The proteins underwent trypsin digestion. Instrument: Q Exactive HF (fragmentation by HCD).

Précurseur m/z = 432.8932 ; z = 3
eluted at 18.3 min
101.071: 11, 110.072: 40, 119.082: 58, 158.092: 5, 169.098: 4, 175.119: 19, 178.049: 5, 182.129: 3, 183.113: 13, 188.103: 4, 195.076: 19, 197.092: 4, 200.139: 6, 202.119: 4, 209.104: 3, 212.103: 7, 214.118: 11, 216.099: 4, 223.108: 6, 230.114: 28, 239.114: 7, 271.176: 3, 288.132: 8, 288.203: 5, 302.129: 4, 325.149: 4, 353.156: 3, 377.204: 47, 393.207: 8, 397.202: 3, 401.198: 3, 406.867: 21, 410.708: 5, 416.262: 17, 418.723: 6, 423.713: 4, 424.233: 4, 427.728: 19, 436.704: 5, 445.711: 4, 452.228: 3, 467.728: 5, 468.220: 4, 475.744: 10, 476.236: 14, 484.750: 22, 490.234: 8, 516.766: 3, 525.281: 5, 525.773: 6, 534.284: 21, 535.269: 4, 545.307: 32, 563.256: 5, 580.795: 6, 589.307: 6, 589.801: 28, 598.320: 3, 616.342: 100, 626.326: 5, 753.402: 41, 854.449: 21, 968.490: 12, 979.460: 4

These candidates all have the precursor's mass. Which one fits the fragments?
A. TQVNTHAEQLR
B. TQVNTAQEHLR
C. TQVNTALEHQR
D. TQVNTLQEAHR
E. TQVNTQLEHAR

Answer A: TQVNTHAEQLR.

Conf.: 99%
Interpreted peaks: immonium Q = 101.07, immonium H = 110.07, y1-NH3+ = 158.09, y1+ = 175.12, int(NT-CO) = 188.10, a2+ = 202.12, int(HA) = 209.10, b2-H2O+ = 212.10, int(VN) = 214.12, int(NT) = 216.10, b2+ = 230.11, int(TH) = 239.11, y2-NH3+ = 271.18, y2+ = 288.20, int(NTH) = 353.16, y6++ = 377.20, y3+ = 416.26, y7-H2O++ = 418.72, y7++ = 427.73, int(VNTH) = 452.23, y8-H2O++ = 475.74, y8-NH3++ = 476.24, y8++ = 484.75, y9-H2O++ = 525.28, y9-NH3++ = 525.77, y9++ = 534.28, y4+ = 545.31, y10-H2O++ = 589.31, y10-NH3++ = 589.80, y5+ = 616.34, y6+ = 753.40, y7+ = 854.45, y8+ = 968.49